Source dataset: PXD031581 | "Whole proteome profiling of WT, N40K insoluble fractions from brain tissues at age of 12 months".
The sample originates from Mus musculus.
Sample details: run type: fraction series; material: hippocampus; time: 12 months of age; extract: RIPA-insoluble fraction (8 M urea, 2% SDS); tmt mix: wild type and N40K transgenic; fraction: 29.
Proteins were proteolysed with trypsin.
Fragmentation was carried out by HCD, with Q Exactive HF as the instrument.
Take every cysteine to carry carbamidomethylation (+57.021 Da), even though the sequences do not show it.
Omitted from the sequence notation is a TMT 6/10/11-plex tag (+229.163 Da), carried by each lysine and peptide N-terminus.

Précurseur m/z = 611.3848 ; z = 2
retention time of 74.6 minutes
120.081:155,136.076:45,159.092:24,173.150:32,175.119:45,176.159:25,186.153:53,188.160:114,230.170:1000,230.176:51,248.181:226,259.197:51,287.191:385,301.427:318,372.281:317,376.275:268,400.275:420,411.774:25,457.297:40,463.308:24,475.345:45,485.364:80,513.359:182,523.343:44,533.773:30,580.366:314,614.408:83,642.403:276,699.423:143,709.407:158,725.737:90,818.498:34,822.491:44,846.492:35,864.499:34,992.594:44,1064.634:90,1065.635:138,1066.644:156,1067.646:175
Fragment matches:
y1+ +K 376.275
y2+ +F 523.343
y3+ +G 580.366
y4+ +E 709.407
y5+ +L 822.491
b1+ +G 287.191
b2+ +L 400.275
b3+ +L 513.359
b4+ +E 642.403
b5+ +G 699.423
b6+ +F 846.492
a1+ 259.197
a2+ 372.281
a3+ 485.364
a4+ 614.408
a6+ 818.498
Imm-F 120.081
cleaved tag 230.170
Plausible peptides:
1) GLLEGFK (confidence 0.99)
PTMs: only the fixed ones
Mass error: +1.3 ppm
Intensity explained: 69%
Backbone bonds with an ion: 6 of 6
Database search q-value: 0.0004
Protein: Pericentrin (Pcnt, P48725)
Protein positions: 1112-1118
Species: Mus musculus
Measured neutral mass: 1220.755 Da
Residues whose order the peaks leave open: none